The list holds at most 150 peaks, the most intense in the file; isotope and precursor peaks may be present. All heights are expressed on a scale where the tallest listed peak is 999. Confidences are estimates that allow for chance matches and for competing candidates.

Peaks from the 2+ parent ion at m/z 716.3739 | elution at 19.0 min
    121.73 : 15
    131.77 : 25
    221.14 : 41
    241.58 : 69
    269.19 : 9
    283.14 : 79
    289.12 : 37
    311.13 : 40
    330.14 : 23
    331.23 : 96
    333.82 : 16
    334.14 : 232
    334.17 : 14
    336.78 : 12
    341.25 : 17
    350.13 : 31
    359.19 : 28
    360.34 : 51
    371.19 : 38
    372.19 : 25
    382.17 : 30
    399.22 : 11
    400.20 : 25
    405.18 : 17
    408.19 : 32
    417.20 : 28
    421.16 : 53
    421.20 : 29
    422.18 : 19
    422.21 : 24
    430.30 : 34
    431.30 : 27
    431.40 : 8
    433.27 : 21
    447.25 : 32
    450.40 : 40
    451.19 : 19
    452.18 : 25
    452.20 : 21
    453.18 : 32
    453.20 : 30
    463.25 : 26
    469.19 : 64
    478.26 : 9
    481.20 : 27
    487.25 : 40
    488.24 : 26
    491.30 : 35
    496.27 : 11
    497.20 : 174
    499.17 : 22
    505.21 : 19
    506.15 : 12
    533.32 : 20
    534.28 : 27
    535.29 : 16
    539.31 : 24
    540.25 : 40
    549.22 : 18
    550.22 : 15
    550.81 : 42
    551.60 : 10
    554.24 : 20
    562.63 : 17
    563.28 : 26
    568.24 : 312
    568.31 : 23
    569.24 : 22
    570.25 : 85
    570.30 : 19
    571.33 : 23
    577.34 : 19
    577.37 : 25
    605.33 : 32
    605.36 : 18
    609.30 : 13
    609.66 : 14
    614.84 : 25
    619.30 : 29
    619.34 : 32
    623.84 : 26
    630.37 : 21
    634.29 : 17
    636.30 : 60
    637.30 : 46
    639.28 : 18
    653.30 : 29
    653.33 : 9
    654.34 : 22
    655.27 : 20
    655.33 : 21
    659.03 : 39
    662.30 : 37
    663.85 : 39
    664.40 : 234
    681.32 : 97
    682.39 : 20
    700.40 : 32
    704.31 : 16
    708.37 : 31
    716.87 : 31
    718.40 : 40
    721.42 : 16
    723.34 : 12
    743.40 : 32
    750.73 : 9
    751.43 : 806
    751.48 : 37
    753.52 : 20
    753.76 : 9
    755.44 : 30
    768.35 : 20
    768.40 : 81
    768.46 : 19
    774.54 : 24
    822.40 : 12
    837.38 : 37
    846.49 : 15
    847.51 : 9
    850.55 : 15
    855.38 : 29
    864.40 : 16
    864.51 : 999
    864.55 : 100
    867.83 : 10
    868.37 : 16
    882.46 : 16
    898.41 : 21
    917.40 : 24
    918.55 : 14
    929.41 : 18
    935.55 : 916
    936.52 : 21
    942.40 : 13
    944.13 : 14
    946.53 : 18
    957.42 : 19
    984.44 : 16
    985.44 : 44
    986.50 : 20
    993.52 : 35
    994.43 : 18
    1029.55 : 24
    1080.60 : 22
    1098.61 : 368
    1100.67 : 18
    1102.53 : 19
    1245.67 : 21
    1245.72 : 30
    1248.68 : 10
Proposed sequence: DAFYAISSFVIAK - firm
Mods: none
Theoretical neutral mass: 1430.7446 Da
Precursor mass error: -7.9 ppm
Explained intensity: 60%
Backbone bonds with an ion: 9 of 12
Precursor neutral mass: 1430.733 Da
Cleavage: one end was not made by the enzyme
Fragment matches: y8 at 864.51 | y9 at 935.55 | y7 at 751.43 | y10 at 1098.61 | b5 at 568.24 | y6 at 664.40 | b3 at 334.14 | b4 at 497.20 | b6 at 681.32 | y3 at 331.23 | FY-CO internal at 283.14 | a5 at 540.25 | FY internal at 311.13 | b8-H2O at 837.38 | y4 at 430.30 | AFY internal at 382.17 | SSFV internal at 421.20 | b8 at 855.38 | AISS internal at 359.19 | y5 at 577.37 | y10-H2O at 1080.60 | b5 isotope at 569.24 | y11 at 1245.67 | b7 at 768.35 | b9-H2O at 984.44 | a6 at 653.33

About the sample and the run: Protein digestion was performed with trypsin. Recorded with CID fragmentation (instrument: timsTOF Pro).